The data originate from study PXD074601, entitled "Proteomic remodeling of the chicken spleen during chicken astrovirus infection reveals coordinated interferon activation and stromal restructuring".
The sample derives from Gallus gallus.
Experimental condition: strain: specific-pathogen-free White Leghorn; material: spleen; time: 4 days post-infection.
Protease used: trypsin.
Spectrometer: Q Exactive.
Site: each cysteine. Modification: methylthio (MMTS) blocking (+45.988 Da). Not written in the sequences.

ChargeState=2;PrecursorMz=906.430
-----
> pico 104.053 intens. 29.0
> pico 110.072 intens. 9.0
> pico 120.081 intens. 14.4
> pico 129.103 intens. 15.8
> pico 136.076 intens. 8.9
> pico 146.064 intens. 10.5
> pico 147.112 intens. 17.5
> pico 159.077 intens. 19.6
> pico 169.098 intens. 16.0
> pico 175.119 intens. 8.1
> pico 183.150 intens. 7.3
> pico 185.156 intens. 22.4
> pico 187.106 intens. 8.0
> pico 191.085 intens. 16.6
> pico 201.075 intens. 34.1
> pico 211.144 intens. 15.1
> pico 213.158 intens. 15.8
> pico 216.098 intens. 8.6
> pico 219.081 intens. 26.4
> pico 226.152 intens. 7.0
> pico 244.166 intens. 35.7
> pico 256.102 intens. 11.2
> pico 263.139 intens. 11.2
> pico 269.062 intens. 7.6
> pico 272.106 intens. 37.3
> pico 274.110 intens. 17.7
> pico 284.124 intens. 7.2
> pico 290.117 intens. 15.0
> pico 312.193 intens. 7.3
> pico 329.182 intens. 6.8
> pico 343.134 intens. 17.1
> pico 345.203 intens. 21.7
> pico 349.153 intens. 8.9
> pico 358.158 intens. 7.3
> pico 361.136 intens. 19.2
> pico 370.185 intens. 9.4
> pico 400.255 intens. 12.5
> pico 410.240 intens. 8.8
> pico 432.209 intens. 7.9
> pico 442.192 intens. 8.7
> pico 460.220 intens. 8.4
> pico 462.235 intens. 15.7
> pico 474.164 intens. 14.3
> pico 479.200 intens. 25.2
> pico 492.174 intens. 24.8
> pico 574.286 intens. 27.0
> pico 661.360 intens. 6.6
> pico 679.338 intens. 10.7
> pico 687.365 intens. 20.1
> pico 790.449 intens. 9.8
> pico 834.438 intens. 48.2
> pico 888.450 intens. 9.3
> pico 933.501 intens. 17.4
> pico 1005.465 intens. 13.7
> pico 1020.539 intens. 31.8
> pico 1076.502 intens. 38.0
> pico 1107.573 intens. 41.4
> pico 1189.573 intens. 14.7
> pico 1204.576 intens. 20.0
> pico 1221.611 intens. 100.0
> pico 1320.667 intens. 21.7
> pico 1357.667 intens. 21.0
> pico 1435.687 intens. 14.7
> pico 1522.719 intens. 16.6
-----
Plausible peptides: {"MSASDVNSSVFLNDTPK": 0.99}
Calculated monoisotopic mass: 1810.8407 Da | Backbone bonds with an ion: 13 of 16 | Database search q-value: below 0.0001 | Species: Gallus gallus | Stretches of unproven order: M1-S2, N13-T15
Peak labels: 147.112 (y1), 244.166 (y2), 574.286 (y5), 687.365 (y6), 834.438 (y7), 933.501 (y8), 1020.539 (y9), 1107.573 (y10), 1221.611 (y11), 1320.667 (y12), 1435.687 (y13), 1522.719 (y14), 219.081 (b2), 290.117 (b3), 492.174 (b5), 129.103 (y1-H2O), 1204.576 (y11-NH3), 272.106 (b3-H2O), 474.164 (b5-H2O), 191.085 (a2), 159.077 (internal SA), 169.098 (internal SV-H2O), 187.106 (internal SV), 361.136 (internal SASD), 104.053 (immonium M), 120.081 (immonium F)